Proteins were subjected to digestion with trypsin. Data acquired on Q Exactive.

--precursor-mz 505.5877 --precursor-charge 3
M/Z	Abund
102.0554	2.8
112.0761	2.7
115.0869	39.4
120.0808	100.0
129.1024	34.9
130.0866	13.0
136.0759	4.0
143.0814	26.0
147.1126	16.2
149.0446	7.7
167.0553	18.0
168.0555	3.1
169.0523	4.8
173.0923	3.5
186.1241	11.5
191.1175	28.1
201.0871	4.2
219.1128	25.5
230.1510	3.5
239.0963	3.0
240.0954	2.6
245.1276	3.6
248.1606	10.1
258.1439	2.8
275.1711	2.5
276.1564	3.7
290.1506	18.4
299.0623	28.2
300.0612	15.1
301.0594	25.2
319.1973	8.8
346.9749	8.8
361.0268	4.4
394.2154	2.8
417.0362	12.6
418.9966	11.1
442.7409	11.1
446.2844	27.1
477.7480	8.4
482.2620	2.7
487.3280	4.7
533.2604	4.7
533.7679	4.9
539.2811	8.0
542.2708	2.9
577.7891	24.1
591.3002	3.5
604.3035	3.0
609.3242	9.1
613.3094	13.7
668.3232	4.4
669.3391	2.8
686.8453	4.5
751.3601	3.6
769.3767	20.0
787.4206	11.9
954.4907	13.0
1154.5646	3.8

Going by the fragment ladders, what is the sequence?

The neutral mass calculated from the precursor m/z 505.5877 and charge 3+ is 1513.741 Da.

y-ion ladder, read starting at the C-terminus, from H2O plus a proton (19.018):
y1 147.1126: +128.0948 = K
y2 248.1606: +101.0480 = T
y3 319.1973: +71.0367 = A
y4 482.2620: +163.0647 = Y
y5 539.2811: +57.0191 = G
y6 668.3232: +129.0421 = E
y7 769.3767: +101.0535 = T
y9 954.4907: +185.1140 = a mass that would fit G + K
y11 1154.5646: +200.0739 = a mass that would fit A + E, or C + P
Remaining mass between the last y ion and MH+: 360.18 = unidentified residues

The b series goes from the N-terminus, and its starting value is a proton (1.007):
b2 143.0814: +142.0741 = possibly A + A
b3 290.1506: +147.0692 = F

The complement of y 1154.5646 lies 71.04 from b 290.1506: A

Reading, N- to C-terminus: <142.0741>FA<200.0739><185.1140>TEGYATK (unresolved stretches are given as masses).

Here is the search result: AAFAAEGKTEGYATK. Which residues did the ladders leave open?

142.0741: AA, 142.074 by calculation
200.0739: AE, 200.080 by calculation
185.1140: GK, 185.116 by calculation
Calculated mass 1513.741 Da; observed 1513.741 Da.

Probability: 99%
Annotation: imm E 102.06; a(2)+ 115.09; imm F 120.08; y(1)-H2O+ 129.10; y(1)-NH3+ 130.09; imm Y 136.08; b(2)+ 143.08; y(1)+ 147.11; internal AT 173.09; internal GK 186.12; internal AF-CO 191.12; internal AE 201.09; internal AF 219.11; y(2)-H2O+ 230.15; y(2)+ 248.16; b(3)+ 290.15; y(3)+ 319.20; y(9)++ 477.75; y(4)+ 482.26; y(10)-H2O++ 533.26; y(5)+ 539.28; y(10)++ 542.27; y(11)++ 577.79; y(12)-H2O++ 604.30; y(12)++ 613.31; y(6)+ 668.32; y(13)++ 686.85; y(7)-H2O+ 751.36; y(7)+ 769.38; y(9)+ 954.49; y(11)+ 1154.56